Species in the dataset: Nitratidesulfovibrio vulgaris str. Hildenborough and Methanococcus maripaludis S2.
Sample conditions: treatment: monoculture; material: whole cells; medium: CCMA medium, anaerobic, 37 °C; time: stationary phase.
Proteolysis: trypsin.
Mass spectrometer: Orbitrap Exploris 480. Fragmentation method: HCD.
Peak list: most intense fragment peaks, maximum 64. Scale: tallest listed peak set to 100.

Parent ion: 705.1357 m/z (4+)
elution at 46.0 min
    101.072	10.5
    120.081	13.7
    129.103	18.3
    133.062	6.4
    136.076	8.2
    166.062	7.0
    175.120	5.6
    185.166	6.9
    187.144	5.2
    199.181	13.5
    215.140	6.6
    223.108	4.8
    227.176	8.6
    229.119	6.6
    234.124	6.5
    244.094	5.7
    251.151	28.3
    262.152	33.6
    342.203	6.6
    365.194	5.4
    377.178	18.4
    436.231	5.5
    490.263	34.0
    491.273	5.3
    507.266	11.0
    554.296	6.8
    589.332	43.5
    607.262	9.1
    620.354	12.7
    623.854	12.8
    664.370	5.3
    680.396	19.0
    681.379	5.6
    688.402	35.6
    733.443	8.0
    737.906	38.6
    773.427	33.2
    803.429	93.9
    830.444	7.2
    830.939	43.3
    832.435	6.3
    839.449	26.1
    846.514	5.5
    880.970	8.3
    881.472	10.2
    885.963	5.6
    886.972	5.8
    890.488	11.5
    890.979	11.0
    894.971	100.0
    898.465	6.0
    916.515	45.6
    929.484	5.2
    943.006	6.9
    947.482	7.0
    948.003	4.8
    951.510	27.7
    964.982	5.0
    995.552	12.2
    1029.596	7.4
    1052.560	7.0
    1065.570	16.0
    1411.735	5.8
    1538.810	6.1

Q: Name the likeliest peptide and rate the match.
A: IHNAAILIREDIDADQLIDVVLDSR
How sure: firm
Alternatives: n/a

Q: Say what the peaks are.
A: 101.072 is Q immonium; 175.120 is y1; 199.181 is internal-IL-CO; 227.176 is internal-IL; 229.119 is internal-DI; 244.094 is internal-DQ; 251.151 is b2; 262.152 is y2; 342.203 is internal-LID; 365.194 is b3; 377.178 is y3; 436.231 is b4; 490.263 is y4; 507.266 is b5; 554.296 is b15^3+; 589.332 is y5; 620.354 is b6; 623.854 is b11^2+; 680.396 is b12^2+; 688.402 is y6; 733.443 is b7; 737.906 is b13^2+; 773.427 is b14^2+; 803.429 is y7; 830.939 is b15^2+; 846.514 is b8; 885.963 is b16-H2O^2+; 894.971 is b16^2+; 916.515 is y8; 943.006 is b17-NH3^2+; 951.510 is b17^2+; 1029.596 is y9; 1065.570 is b19^2+